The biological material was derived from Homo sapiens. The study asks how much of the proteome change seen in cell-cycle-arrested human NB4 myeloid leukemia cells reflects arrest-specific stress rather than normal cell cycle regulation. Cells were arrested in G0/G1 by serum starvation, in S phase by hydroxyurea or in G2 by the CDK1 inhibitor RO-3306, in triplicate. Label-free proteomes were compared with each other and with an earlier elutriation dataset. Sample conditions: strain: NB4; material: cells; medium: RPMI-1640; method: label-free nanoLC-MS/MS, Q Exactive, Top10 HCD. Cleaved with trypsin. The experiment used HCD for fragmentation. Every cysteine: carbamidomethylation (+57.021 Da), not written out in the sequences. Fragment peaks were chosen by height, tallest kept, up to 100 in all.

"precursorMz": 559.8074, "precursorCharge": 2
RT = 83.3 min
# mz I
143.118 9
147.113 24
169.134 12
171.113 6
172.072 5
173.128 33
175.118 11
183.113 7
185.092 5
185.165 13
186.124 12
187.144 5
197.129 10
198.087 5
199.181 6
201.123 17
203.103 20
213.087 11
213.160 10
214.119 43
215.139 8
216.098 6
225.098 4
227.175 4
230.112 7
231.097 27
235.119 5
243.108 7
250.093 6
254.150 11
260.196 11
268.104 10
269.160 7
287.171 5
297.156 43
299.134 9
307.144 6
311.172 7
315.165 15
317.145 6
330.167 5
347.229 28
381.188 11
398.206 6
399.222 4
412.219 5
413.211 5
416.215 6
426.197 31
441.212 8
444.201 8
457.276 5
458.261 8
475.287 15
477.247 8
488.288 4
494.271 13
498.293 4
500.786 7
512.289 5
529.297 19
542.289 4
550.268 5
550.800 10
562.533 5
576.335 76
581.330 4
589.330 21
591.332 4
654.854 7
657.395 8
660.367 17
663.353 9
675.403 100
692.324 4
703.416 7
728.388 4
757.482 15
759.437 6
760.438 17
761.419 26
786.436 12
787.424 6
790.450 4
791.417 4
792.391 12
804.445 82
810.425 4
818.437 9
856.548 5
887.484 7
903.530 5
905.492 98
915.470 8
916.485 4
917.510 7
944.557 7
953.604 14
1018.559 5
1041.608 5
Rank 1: [Carbamyl]-GLTEVTQSLK
Probability correct: 99%
Other contenders: none
Modified residues: carbamylation on the N-terminus; Molecular formula: C47H83N13O18; Theoretical neutral mass: 1117.5979 Da; Precursor error: +2.1 ppm; From protein: Tax1-binding protein 1 (TAX1BP1, Q86VP1); Protein positions: 205-214; Taxon: Homo sapiens; Precursor neutral mass: 1117.600 Da; Residues the ladder does not order: G1-L2
Peak labels: y1 = 147.113 | int. VT-CO = 173.128 | int. VT-H2O = 183.113 | a2 = 186.124 | int. LT-CO = 187.144 | int. LT-H2O = 197.129 | int. QS-H2O = 198.087 | int. VT = 201.123 | int. TE-CO = 203.103 | int. TE-H2O = 213.087 | b2 = 214.119 | int. LT = 215.139 | int. QS = 216.098 | int. TQ = 230.112 | int. TE = 231.097 | y2 = 260.196 | a3 = 287.171 | b3-H2O = 297.156 | int. TQS-H2O = 299.134 | b3 = 315.165 | int. TQS = 317.145 | int. TEV = 330.167 | y3 = 347.229 | int. VTQS = 416.215 | b4-H2O = 426.197 | y4-H2O = 457.276 | y4-NH3 = 458.261 | y4 = 475.287 | y9-H2O²⁺ = 500.786 | precursor-H2O²⁺ = 550.800 | y5 = 576.335 | y6-H2O = 657.395 | y6 = 675.403 | y7-H2O = 786.436 | y7-NH3 = 787.424 | y7 = 804.445 | y8-H2O = 887.484 | y8 = 905.492